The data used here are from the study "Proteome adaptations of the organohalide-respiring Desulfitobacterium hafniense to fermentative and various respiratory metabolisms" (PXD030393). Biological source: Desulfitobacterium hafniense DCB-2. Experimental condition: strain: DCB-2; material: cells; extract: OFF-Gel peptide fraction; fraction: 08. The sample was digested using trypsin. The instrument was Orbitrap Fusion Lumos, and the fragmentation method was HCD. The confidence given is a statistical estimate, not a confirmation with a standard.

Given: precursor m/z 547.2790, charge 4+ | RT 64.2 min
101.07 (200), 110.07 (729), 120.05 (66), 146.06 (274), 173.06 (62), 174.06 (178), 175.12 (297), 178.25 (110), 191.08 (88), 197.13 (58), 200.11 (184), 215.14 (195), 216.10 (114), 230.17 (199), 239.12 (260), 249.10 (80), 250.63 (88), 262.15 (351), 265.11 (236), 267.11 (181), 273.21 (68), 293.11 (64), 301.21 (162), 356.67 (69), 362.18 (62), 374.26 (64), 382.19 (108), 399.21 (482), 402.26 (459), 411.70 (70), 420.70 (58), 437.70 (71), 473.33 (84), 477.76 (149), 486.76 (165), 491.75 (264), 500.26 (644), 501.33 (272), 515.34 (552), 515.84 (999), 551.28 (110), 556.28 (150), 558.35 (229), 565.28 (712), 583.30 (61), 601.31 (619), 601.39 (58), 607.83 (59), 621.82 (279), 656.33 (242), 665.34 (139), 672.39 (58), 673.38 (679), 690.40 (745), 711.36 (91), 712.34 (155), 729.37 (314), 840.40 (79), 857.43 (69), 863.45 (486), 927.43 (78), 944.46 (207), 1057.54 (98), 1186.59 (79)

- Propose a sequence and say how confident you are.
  {"[TMT6plex]-ATVGDW[Trp->Kynurenin]HELSQQTTHSR": "90%"}

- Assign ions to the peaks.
  175.12 is y1, 262.15 is y2, 399.21 is y3, 200.11 is y3++, 500.26 is y4, 250.63 is y4++, 601.31 is y5, 729.37 is y6, 857.43 is y7, 944.46 is y8, 1057.54 is y9, 1186.59 is y10, 301.21 is b1, 402.26 is b2, 501.33 is b3, 558.35 is b4, 673.38 is b5, 863.45 is b6, 565.28 is b8++, 621.82 is b9++, 665.34 is b10++, 382.19 is y3-NH3, 583.30 is y5-H2O, 711.36 is y6-H2O, 712.34 is y6-NH3, 356.67 is y6-NH3++, 840.40 is y7-NH3, 420.70 is y7-NH3++, 927.43 is y8-NH3, 491.75 is b7-H2O++, 556.28 is b8-H2O++, 656.33 is b10-H2O++, 273.21 is a1, 374.26 is a2, 473.33 is a3, 173.06 is int. GD, 216.10 is int. SQ, 239.12 is int. TH, 249.10 is int. HE-H2O, 267.11 is int. HE, 101.07 is immonium Q, 110.07 is immonium H, 230.17 is cleaved tag

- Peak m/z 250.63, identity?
  m/z 250.63 is assigned as y4++, that is, the last 4 residues (THSR), charge 2+.